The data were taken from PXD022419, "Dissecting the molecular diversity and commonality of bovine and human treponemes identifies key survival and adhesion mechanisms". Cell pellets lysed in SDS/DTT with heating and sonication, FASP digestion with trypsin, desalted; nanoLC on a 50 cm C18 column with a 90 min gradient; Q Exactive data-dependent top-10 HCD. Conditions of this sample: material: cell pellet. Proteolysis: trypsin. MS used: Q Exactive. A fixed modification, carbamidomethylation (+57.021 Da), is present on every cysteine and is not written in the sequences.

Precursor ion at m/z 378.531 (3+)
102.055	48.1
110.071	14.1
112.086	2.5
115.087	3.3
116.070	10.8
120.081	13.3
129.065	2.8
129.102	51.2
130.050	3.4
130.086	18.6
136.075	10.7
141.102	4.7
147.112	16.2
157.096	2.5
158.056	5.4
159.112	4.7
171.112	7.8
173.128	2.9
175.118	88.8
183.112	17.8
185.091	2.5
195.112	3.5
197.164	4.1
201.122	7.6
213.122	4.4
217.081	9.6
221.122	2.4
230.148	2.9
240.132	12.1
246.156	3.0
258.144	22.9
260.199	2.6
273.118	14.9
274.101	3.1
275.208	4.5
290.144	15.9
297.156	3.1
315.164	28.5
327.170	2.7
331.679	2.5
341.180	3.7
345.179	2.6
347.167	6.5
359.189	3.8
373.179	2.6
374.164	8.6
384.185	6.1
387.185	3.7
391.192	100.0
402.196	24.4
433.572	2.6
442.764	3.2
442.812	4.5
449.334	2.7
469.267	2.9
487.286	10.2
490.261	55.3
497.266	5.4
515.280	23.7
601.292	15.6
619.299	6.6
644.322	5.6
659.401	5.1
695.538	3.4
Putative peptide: KESGLEVTDR - 99%
Calculated mass: 1132.5724 Da | Share of listed intensity explained: 67% | Protein match: Isoleucine--tRNA ligase (ileS, A0AA87NP28) | Precursor neutral mass: 1132.571 Da
Ions assigned:
102.055	48.1 [E immonium]
110.071	14.1 [unassigned]
112.086	2.5 [R-NH3 immonium]
115.087	3.3 [unassigned]
116.070	10.8 [unassigned]
120.081	13.3 [unassigned]
129.065	2.8 [unassigned]
129.102	51.2 [unassigned]
130.050	3.4 [unassigned]
130.086	18.6 [unassigned]
136.075	10.7 [unassigned]
141.102	4.7 [unassigned]
147.112	16.2 [unassigned]
157.096	2.5 [unassigned]
158.056	5.4 [unassigned]
159.112	4.7 [unassigned]
171.112	7.8 [internal GL]
173.128	2.9 [internal VT-CO]
175.118	88.8 [y1]
183.112	17.8 [internal VT-H2O]
185.091	2.5 [unassigned]
195.112	3.5 [unassigned]
197.164	4.1 [unassigned]
201.122	7.6 [internal VT]
213.122	4.4 [unassigned]
217.081	9.6 [internal ES]
221.122	2.4 [unassigned]
230.148	2.9 [a2]
240.132	12.1 [b2-H2O]
246.156	3.0 [unassigned]
258.144	22.9 [b2]
260.199	2.6 [unassigned]
273.118	14.9 [y2-NH3]
274.101	3.1 [internal ESG]
275.208	4.5 [unassigned]
290.144	15.9 [y2]
297.156	3.1 [unassigned]
315.164	28.5 [unassigned]
327.170	2.7 [unassigned]
331.679	2.5 [unassigned]
341.180	3.7 [unassigned]
345.179	2.6 [b3]
347.167	6.5 [unassigned]
359.189	3.8 [unassigned]
373.179	2.6 [y3-H2O]
374.164	8.6 [y3-NH3]
384.185	6.1 [b4-H2O]
387.185	3.7 [internal ESGL]
391.192	100.0 [y3]
402.196	24.4 [b4]
433.572	2.6 [unassigned]
442.764	3.2 [unassigned]
442.812	4.5 [unassigned]
449.334	2.7 [unassigned]
469.267	2.9 [unassigned]
487.286	10.2 [a5]
490.261	55.3 [y4]
497.266	5.4 [b5-H2O]
515.280	23.7 [b5]
601.292	15.6 [y5-H2O]
619.299	6.6 [y5]
644.322	5.6 [b6]
659.401	5.1 [unassigned]
695.538	3.4 [unassigned]